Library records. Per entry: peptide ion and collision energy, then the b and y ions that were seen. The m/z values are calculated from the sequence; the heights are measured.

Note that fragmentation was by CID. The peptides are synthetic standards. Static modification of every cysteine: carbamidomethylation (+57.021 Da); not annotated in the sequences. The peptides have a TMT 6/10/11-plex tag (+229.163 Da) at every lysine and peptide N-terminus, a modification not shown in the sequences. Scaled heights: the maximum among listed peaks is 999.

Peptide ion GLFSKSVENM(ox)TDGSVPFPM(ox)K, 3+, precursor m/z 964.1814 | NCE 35
[1014.030]=999 (b15++)|[864.485]=853 (y5)|[892.469]=463 (b12++)|
[1107.607]=219 (y8)|[620.364]=195 (y3)|[1136.090]=195 (b17++)|
[653.892]=171 (b8++)|[784.431]=97 (b10++)|[376.276]=73 (y1)|
[710.914]=73 (b9++)|[310.686]=49 (y3++)|[432.746]=49 (y5++)|
[589.371]=49 (b7++)|[834.955]=49 (b11++)|[991.634]=49 (b5)|
[1306.777]=49 (b8)|[400.276]=24 (b2)|[482.280]=24 (y6++)|
[767.432]=24 (y4)|[1172.600]=24 (y17++)|[1177.734]=24 (b7)|
[1222.634]=24 (y9)

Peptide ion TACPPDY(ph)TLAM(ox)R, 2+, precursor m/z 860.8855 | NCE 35
[562.286]=999 (b3)|[1159.485]=889 (y9)|[871.418]=300 (b6)|
[402.255]=210 (b2)|[850.353]=120 (y6)|[331.218]=100 (b1)|
[1062.433]=60 (y8)|[1328.579]=60 (b9)|[1390.553]=60 (y11)|
[1399.617]=60 (b10)|[1546.652]=50 (b11)|[965.380]=40 (y7)|
[1319.516]=40 (y10)|[580.246]=30 (y9++)|[659.338]=30 (b4)|
[1114.448]=30 (b7)|[393.191]=20 (y3)|[506.276]=20 (y4)|
[607.323]=20 (y5)|[660.262]=20 (y10++)|[1215.495]=20 (b8)|
[322.154]=10 (y2)

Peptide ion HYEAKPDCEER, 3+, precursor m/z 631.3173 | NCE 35
[650.359]=999 (b7++)|[794.895]=799 (b9++)|[544.319]=559 (b5++)|
[593.235]=549 (y4)|[859.416]=410 (b10++)|[617.308]=380 (y8++)|
[304.162]=270 (y2)|[763.361]=230 (y10++)|[530.292]=180 (b2)|
[659.335]=170 (b3)|[805.315]=160 (y6)|[367.229]=90 (b1)|
[730.372]=60 (b4)|[581.790]=40 (y7++)|[681.830]=40 (y9++)|
[1087.630]=30 (b5)|[708.262]=20 (y5)|[330.171]=10 (b3++)

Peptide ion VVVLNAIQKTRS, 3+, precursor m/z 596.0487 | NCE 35
[729.454]=999 (y11++)|[527.375]=500 (b3)|[679.919]=357 (y10++)|
[825.540]=357 (b6)|[573.843]=309 (y8++)|[754.502]=262 (b5)|
[640.460]=238 (b4)|[712.474]=238 (b9++)|[329.239]=214 (b1)|
[428.307]=190 (b2)|[848.515]=190 (y5)|[630.385]=166 (y9++)|
[720.457]=166 (y4)|[762.997]=166 (b10++)|[481.303]=119 (y6++)|
[516.822]=95 (y7++)|[938.624]=71 (b7)|[961.599]=71 (y6)|
[363.199]=48 (y3)|[424.761]=48 (y5++)|[1032.636]=48 (y7)|
[1146.679]=48 (y8)|[262.151]=24 (y2)|[841.048]=24 (b11++)|
[1259.763]=24 (y9)

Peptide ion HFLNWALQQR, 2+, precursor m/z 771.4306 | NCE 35
[1175.632]=999 (y9)|[1028.564]=649 (y8)|[367.229]=470 (b1)|
[741.424]=470 (b4)|[915.480]=470 (y7)|[514.298]=360 (b2)|
[998.541]=350 (b6)|[627.382]=340 (b3)|[801.437]=310 (y6)|
[1111.625]=280 (b7)|[464.256]=270 (b5++)|[927.504]=270 (b5)|
[615.357]=250 (y5)|[1239.684]=190 (b8)|[544.320]=160 (y4)|
[499.774]=150 (b6++)|[1367.742]=110 (b9)|[431.236]=80 (y3)|
[684.375]=80 (b9++)|[303.178]=50 (y2)|[620.345]=50 (b8++)|
[556.316]=40 (b7++)

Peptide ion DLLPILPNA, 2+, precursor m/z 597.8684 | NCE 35
[894.586]=999 (b6)|[301.151]=500 (y3)|[571.365]=120 (b3)|
[624.372]=120 (y6)|[781.502]=70 (b5)|[414.235]=60 (y4)|
[204.098]=10 (y2)

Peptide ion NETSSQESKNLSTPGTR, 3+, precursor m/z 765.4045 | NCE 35
[645.372]=999 (y10++)|[932.986]=867 (b13++)|[911.479]=735 (y15++)|
[838.946]=558 (b11++)|[782.404]=500 (b10++)|[1060.547]=500 (b16++)|
[882.462]=485 (b12++)|[430.241]=455 (y4)|[473.256]=367 (b2)|
[725.383]=367 (b9++)|[1005.469]=353 (b7)|[618.321]=279 (y6)|
[976.000]=264 (y16++)|[860.955]=250 (y14++)|[709.894]=206 (y11++)|
[748.367]=206 (b5)|[731.405]=176 (y7)|[845.448]=176 (y8)|
[574.303]=162 (b3)|[601.856]=147 (y9++)|[531.289]=118 (y5)|
[817.439]=103 (y13++)|[344.213]=88 (b1)|[661.335]=88 (b4)|
[773.923]=88 (y12++)|[876.426]=88 (b6)|[1010.023]=59 (b15++)|
[1092.501]=29 (b8)|[1289.737]=29 (y10)|[1418.780]=29 (y11)|
[1202.705]=15 (y9)

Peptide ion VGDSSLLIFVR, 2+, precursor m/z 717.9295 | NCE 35
[934.572]=999 (y8)|[501.287]=919 (b3)|[1106.620]=340 (y10)|
[901.519]=330 (b7)|[1014.603]=290 (b8)|[788.435]=180 (b6)|
[1161.672]=120 (b9)|[1260.740]=120 (b10)|[329.239]=110 (b1)|
[386.260]=50 (b2)|[421.256]=50 (y3)|[647.424]=50 (y5)|
[675.351]=50 (b5)|[1049.599]=50 (y9)|[534.340]=40 (y4)|
[588.319]=40 (b4)|[760.508]=40 (y6)|[847.540]=40 (y7)|
[274.187]=20 (y2)

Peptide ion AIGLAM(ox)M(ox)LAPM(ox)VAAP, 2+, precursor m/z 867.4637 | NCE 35
[1133.626]=999 (b9)|[601.301]=83 (y6)|[1062.589]=83 (b8)|
[802.469]=59 (b6)|[785.423]=48 (y8)|[655.434]=36 (b5)|
[672.339]=36 (y7)|[414.291]=24 (b2)|[949.505]=24 (b7)|
[584.397]=12 (b4)|[1079.493]=12 (y10)

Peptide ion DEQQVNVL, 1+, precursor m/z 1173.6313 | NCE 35
[1042.537]=999 (b7)|[943.468]=589 (b6)|[829.441]=450 (y7)|
[730.357]=370 (b4)|[602.298]=100 (b3)|[474.240]=60 (b2)|
[345.197]=20 (b1)